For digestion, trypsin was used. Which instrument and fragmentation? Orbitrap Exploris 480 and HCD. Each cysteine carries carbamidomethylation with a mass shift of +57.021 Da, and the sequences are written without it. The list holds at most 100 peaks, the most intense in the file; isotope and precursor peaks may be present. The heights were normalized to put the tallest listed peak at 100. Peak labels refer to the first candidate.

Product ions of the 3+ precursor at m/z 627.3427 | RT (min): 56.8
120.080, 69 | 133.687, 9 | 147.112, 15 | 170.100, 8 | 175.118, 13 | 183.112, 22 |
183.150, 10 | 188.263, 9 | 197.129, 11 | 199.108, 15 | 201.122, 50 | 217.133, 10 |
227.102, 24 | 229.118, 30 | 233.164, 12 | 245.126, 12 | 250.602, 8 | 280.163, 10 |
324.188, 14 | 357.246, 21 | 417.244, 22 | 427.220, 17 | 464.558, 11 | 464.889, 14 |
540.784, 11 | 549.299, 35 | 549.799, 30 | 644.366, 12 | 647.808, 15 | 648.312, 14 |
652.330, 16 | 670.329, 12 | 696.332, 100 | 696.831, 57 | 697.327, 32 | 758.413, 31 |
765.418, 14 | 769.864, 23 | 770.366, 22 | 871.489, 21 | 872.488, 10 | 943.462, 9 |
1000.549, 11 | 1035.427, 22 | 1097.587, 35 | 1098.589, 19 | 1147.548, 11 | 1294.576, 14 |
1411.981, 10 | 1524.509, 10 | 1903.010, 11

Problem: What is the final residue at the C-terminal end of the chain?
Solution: Arginine [R].

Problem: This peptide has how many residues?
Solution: 17 amino acid residues.

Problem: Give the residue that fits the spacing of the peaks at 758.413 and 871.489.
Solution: The difference is 113.076, which corresponds to leucine or isoleucine (L/I), residue mass 113.084.

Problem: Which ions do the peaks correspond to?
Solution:
175.118  y1
197.129  b2
280.163  b3-H2O
417.244  y3
427.220  b4
540.784  y9-NH3^2+
549.299  y9^2+
549.799  y9^2+ isotope
644.366  y5
652.330  b7-H2O
670.329  b7
758.413  y6
765.418  b8-H2O
871.489  y7
872.488  y7 isotope
1000.549  y8
1097.587  y9
1098.589  y9 isotope

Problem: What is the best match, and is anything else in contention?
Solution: PVTEVGSLPELNNILER (prob. 99%)

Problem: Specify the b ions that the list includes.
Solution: b2, b4 and b7.

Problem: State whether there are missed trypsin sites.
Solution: No, none.

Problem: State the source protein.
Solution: Peptide-N(4)-(N-acetyl-beta-glucosaminyl)asparagine amidase (png-1, Q9TW67), residues 2 to 18.

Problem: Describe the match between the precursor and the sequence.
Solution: Calc. m/z 627.3423, error +0.6 ppm.